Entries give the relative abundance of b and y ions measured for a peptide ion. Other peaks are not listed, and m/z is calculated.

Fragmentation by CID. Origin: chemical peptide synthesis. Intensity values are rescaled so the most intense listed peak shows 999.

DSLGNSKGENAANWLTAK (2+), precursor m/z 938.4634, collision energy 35
{316.150, 9} b3
{319.198, 79} y3
{373.172, 17} b4
{432.282, 97} y4
{487.215, 24} b5
{501.728, 8} b10^2
{537.247, 13} b11^2
{559.285, 3} y10^2
{574.247, 45} b6
{618.361, 119} y5
{629.787, 16} b13^2
{651.844, 52} y12^2
{695.360, 74} y13^2
{702.342, 33} b7
{722.826, 36} b14^2
{732.404, 117} y6
{752.381, 64} y14^2
{759.363, 45} b8
{779.368, 22} b15^2
{780.892, 274} y15^2
{803.441, 147} y7
{829.892, 58} b16^2
{837.434, 150} y16^2
{865.411, 30} b17^2
{874.478, 154} y8
{880.950, 999} y17^2
{888.406, 138} b9
{988.521, 210} y9
{1002.449, 63} b10
{1073.486, 38} b11
{1117.564, 105} y10
{1144.523, 73} b12
{1174.585, 729} y11
{1258.566, 112} b13
{1302.680, 171} y12
{1389.712, 81} y13
{1444.645, 62} b14
{1503.755, 24} y14
{1557.729, 80} b15
{1560.776, 38} y15
{1658.777, 35} b16
{1729.814, 13} b17

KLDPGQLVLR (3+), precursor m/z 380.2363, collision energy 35
{175.119, 69} y1
{179.110, 3} b3^2
{194.139, 95} y3^2
{227.637, 87} b4^2
{242.186, 48} b2
{250.681, 414} y4^2
{256.147, 104} b5^2
{288.203, 482} y2
{314.711, 137} y5^2
{320.177, 828} b6^2
{357.213, 302} b3
{387.271, 999} y3
{391.748, 128} y7^2
{426.253, 387} b8^2
{449.261, 44} y8^2
{454.266, 27} b4
{482.795, 58} b9^2
{500.355, 933} y4
{505.803, 21} y9^2
{511.287, 214} b5
{628.414, 31} y5
{639.346, 624} b6
{685.436, 2} y6
{752.430, 107} b7
{851.499, 3} b8

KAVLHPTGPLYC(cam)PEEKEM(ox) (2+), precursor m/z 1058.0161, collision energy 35
{295.096, 1} y2
{299.208, 3} b3
{412.292, 85} b4
{423.191, 86} y3
{451.266, 11} b9^2
{507.808, 5} b10^2
{549.351, 787} b5
{552.233, 113} y4
{589.340, 7} b11^2
{607.757, 6} y9^2
{646.404, 29} b6
{669.355, 38} b12^2
{681.276, 12} y5
{735.318, 16} y12^2
{747.451, 70} b7
{778.329, 384} y6
{782.403, 31} b14^2
{783.844, 41} y13^2
{804.473, 126} b8
{846.924, 179} b15^2
{852.374, 70} y14^2
{901.525, 49} b9
{908.916, 47} y15^2
{910.972, 504} b16^2
{938.359, 230} y7
{958.450, 193} y16^2
{975.493, 999} b17^2
{1014.609, 147} b10
{1101.423, 73} y8
{1177.673, 392} b11
{1214.507, 6} y9
{1311.560, 102} y10
{1337.703, 408} b12
{1368.581, 121} y11
{1434.756, 14} b13
{1469.629, 60} y12
{1563.799, 182} b14
{1566.682, 773} y13
{1692.841, 142} b15
{1703.740, 95} y14
{1816.824, 11} y15
{1820.936, 23} b16
{1915.893, 8} y16
{1949.979, 2} b17

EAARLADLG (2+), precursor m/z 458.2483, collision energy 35
{189.123, 282} y2
{201.087, 169} b2
{271.158, 1} b5^2
{272.124, 5} b3
{304.150, 275} y3
{306.677, 1} b6^2
{358.208, 24} y7^2
{364.190, 45} b7^2
{375.187, 55} y4
{393.727, 2} y8^2
{420.732, 999} b8^2
{428.225, 34} b4
{488.271, 54} y5
{541.309, 33} b5
{612.346, 204} b6
{644.373, 52} y6
{715.410, 89} y7
{727.373, 267} b7
{786.447, 3} y8
{840.457, 6} b8

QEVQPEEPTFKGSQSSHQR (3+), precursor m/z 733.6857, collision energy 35
{258.108, 29} b2
{303.178, 21} y2
{357.177, 111} b3
{415.199, 10} y7^2
{440.236, 49} y3
{443.710, 30} y8^2
{485.235, 63} b4
{507.757, 39} y9^2
{527.268, 20} y4
{581.292, 31} y10^2
{614.300, 60} y5
{631.815, 48} y11^2
{680.342, 999} y12^2
{685.833, 102} b12^2
{729.349, 39} b13^2
{793.378, 12} b14^2
{809.384, 82} y14^2
{829.391, 19} y7
{836.894, 13} b15^2
{840.373, 63} b7
{880.410, 35} b16^2
{886.413, 52} y8
{921.940, 177} y16^2
{937.426, 15} b8
{948.940, 22} b17^2
{1014.508, 14} y9
{1035.996, 13} y18^2
{1038.474, 23} b9
{1161.576, 6} y10
{1262.624, 7} y11
{1359.676, 6} y12
{1488.719, 5} y13

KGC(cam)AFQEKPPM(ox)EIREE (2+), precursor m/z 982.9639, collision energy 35
{277.103, 1} y2
{346.154, 11} b3
{417.191, 24} b4
{433.204, 44} y3
{546.288, 213} y4
{564.260, 76} b5
{572.284, 5} b10^2
{572.787, 5} y9^2
{637.308, 2} y10^2
{675.331, 91} y5
{692.318, 65} b6
{701.338, 3} y11^2
{710.323, 12} b12^2
{766.865, 9} b13^2
{774.872, 11} y12^2
{810.390, 15} y13^2
{821.361, 292} b7
{822.366, 91} y6
{844.916, 55} b14^2
{890.406, 74} y14^2
{909.437, 148} b15^2
{918.916, 349} y15^2
{919.419, 247} y7
{949.456, 999} b8
{1016.472, 999} y8
{1046.509, 51} b9
{1143.562, 10} b10
{1144.567, 201} y9
{1273.609, 71} y10
{1290.597, 14} b11
{1401.668, 43} y11
{1419.640, 91} b12
{1532.724, 27} b13
{1548.736, 29} y12
{1619.773, 13} y13
{1688.825, 2} b14
{1779.804, 3} y14
{1836.825, 4} y15

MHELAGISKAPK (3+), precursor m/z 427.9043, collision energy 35
{122.586, 1} y2^2
{147.113, 71} y1
{158.105, 2} y3^2
{199.578, 11} b3^2
{222.152, 19} y4^2
{244.166, 156} y2
{256.120, 3} b4^2
{265.668, 261} y5^2
{269.107, 876} b2
{291.639, 9} b5^2
{315.203, 187} y3
{322.211, 100} y6^2
{350.721, 216} y7^2
{376.692, 25} b7^2
{386.240, 139} y8^2
{398.149, 178} b3
{420.208, 51} b8^2
{443.298, 348} y4
{484.255, 45} b9^2
{507.303, 999} y10^2
{511.233, 175} b4
{519.774, 98} b10^2
{530.330, 848} y5
{568.300, 153} b11^2
{575.833, 823} y11^2
{582.270, 121} b5
{639.292, 586} b6
{643.414, 61} y6
{700.435, 143} y7
{752.376, 176} b7
{771.472, 105} y8
{839.408, 38} b8
{884.556, 33} y9
{967.503, 10} b9
{1013.599, 5} y10
{1038.540, 15} b10

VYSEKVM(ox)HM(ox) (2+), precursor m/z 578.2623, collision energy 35
{166.053, 59} y1
{263.139, 327} b2
{275.112, 4} y4^2
{303.112, 191} y2
{304.158, 23} b5^2
{339.159, 41} y5^2
{350.171, 144} b3
{403.680, 10} y6^2
{427.210, 3} b7^2
{447.196, 999} y7^2
{450.148, 126} y3
{479.214, 102} b4
{495.739, 493} b8^2
{528.728, 699} y8^2
{549.216, 297} y4
{607.309, 68} b5
{677.311, 195} y5
{706.377, 119} b6
{806.354, 144} y6
{853.412, 215} b7
{893.386, 983} y7
{990.471, 283} b8
{1056.449, 21} y8

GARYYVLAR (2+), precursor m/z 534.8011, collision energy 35
{175.119, 391} y1
{246.156, 80} y2
{285.167, 215} b3
{306.150, 2} b5^2
{311.190, 18} y5^2
{355.685, 19} b6^2
{359.240, 183} y3
{412.227, 26} b7^2
{448.230, 51} b4
{458.309, 251} y4
{470.772, 93} y7^2
{506.290, 133} y8^2
{611.294, 77} b5
{621.372, 618} y5
{710.362, 397} b6
{784.435, 928} y6
{823.446, 648} b7
{894.483, 999} b8
{940.536, 9} y7

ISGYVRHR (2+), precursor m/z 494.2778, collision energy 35
{175.119, 642} y1
{201.123, 203} b2
{258.145, 58} b3
{284.177, 33} y4^2
{312.178, 287} y2
{365.709, 109} y5^2
{394.220, 307} y6^2
{407.222, 137} b7^2
{421.208, 86} b4
{437.736, 461} y7^2
{468.279, 309} y3
{520.277, 280} b5
{567.347, 66} y4
{676.378, 350} b6
{730.411, 30} y5
{787.432, 326} y6
{813.437, 999} b7
{874.464, 60} y7

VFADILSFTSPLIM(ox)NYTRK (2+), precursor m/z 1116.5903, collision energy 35
{318.181, 7} b3
{404.262, 25} y3
{433.208, 77} b4
{546.292, 111} b5
{567.325, 56} y4
{576.316, 16} y9^2
{619.832, 17} y10^2
{659.376, 125} b6
{670.356, 12} y11^2
{681.368, 129} y5
{743.890, 20} y12^2
{746.408, 83} b7
{787.406, 122} y13^2
{828.403, 305} y6
{843.948, 185} y14^2
{893.477, 96} b8
{941.487, 147} y7
{958.003, 172} y16^2
{993.522, 179} y17^2
{994.524, 66} b9
{1043.537, 31} b18^2
{1054.571, 66} y8
{1067.056, 113} y18^2
{1081.556, 52} b10
{1151.624, 999} y9
{1178.609, 8} b11
{1238.656, 743} y10
{1291.693, 26} b12
{1339.704, 755} y11
{1404.777, 51} b13
{1486.772, 428} y12
{1551.813, 17} b14
{1573.804, 753} y13
{1665.856, 6} b15
{1686.888, 321} y14
{1799.972, 19} y15
{1828.919, 14} b16
{1914.999, 22} y16
{1929.967, 3} b17
{1986.036, 10} y17

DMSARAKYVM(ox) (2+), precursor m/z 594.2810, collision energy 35
{166.053, 3} y1
{247.075, 50} b2
{265.122, 107} y2
{281.126, 5} b5^2
{314.162, 19} y5^2
{334.107, 25} b3
{392.213, 12} y6^2
{405.144, 10} b4
{427.731, 17} y7^2
{428.185, 110} y3
{462.224, 112} b8^2
{471.247, 121} y8^2
{511.758, 361} b9^2
{536.768, 999} y9^2
{556.280, 148} y4
{561.245, 153} b5
{627.317, 56} y5
{632.282, 58} b6
{760.377, 413} b7
{783.418, 47} y6
{854.455, 49} y7
{923.440, 208} b8
{941.487, 90} y8
{1022.509, 348} b9
{1072.528, 3} y9